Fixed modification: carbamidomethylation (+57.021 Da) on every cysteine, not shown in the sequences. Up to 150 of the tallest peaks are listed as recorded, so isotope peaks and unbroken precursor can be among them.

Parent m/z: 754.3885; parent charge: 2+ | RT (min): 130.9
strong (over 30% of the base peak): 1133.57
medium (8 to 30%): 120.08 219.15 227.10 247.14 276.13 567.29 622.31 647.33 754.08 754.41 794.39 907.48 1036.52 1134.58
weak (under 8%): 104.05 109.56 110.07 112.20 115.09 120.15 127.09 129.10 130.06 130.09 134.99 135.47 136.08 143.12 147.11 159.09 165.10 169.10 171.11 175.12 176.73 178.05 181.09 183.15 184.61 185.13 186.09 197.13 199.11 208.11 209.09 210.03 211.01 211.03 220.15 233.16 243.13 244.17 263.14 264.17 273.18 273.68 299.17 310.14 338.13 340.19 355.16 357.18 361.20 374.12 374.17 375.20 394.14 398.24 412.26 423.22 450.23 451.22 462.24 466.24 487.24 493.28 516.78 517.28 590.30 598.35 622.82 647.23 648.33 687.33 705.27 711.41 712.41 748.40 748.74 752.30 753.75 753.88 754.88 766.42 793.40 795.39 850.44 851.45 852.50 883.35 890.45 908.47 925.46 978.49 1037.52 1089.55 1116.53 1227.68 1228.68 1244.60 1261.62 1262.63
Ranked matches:
#1 VFQPELFGQTWR (prob. 99%)
Modifications: none; Elemental formula: C72H102N18O18; Bonds covered: 10 of 11; Observed mass: 1506.762 Da; Residues the ladder does not order: V1-F2
Peak assignments: 175.12: y1; 361.20: y2; 462.24: y3; 590.30: y4; 647.33: y5; 794.39: y6; 907.48: y7; 1036.52: y8; 1133.57: y9; 567.29: y9++; 1261.62: y10; 247.14: b2; 375.20: b3; 890.45: y7-NH3; 1244.60: y10-NH3; 622.31: y10-H2O++; 219.15: a2; 186.09: GQ internal; 199.11: PE-CO internal; 209.09: PE-H2O internal; 227.10: PE internal; 243.13: EL internal; 276.13: FQ internal; 340.19: PEL internal; 355.16: QPE internal; 120.08: immonium F; 159.09: immonium W; 220.15: a2 M+1; 622.82: y10-H2O++ M+1; 648.33: y5 M+1; 1037.52: y8 M+1; 1134.58: y9 M+1; 1262.63: y10 M+1

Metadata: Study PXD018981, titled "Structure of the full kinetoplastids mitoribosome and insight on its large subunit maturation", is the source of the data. The study's record names Leishmania tarentolae and Trypanosoma cruzi cruzi. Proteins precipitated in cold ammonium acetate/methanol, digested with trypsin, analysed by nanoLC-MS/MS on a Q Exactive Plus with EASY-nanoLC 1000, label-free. The enzyme used for digestion was trypsin.